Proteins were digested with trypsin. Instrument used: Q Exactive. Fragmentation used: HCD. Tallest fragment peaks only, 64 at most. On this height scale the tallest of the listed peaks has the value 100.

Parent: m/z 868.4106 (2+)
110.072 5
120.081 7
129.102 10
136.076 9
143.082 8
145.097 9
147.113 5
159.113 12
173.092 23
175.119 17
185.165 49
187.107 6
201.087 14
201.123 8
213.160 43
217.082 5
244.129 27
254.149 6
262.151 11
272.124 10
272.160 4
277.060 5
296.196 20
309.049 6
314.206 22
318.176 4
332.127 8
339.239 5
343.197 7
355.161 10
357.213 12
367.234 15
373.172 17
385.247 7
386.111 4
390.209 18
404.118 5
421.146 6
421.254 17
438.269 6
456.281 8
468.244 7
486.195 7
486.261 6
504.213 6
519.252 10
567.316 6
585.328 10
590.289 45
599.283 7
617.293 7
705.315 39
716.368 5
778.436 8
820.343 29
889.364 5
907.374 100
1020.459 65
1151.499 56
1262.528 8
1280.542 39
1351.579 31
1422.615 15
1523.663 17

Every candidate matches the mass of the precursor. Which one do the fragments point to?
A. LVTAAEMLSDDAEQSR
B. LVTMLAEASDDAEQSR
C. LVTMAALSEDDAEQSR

Answer: A
b and y ions that find a matching peak: 20 for A, 12 for B and 11 for C.

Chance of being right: 0.99
Peak labels: 175.12 = y1 +R | 262.15 = y2 +S | 390.21 = y3 +Q | 519.25 = y4 +E | 590.29 = y5 +A | 705.32 = y6 +D | 820.34 = y7 +D | 907.37 = y8 +S | 1020.46 = y9 +L | 1151.50 = y10 +M | 1280.54 = y11 +E | 1351.58 = y12 +A | 1422.62 = y13 +A | 1523.66 = y14 +T | 213.16 = b2 +LV | 314.21 = b3 +T | 385.25 = b4 +A | 456.28 = b5 +A | 585.33 = b6 +E | 716.37 = b7 +M | 889.36 = y8-H2O | 1262.53 = y11-H2O | 296.20 = b3-H2O | 367.23 = b4-H2O | 438.27 = b5-H2O | 567.32 = b6-H2O | 185.17 = a2 | 143.08 = internal AA | 145.10 = internal TA-CO | 173.09 = internal TA | 201.09 = internal AE | 201.12 = internal VT | 244.13 = internal TAA | 254.15 = internal VTA-H2O | 272.12 = internal AAE | 272.16 = internal VTA | 332.13 = internal AEM | 343.20 = internal VTAA | 373.17 = internal TAAE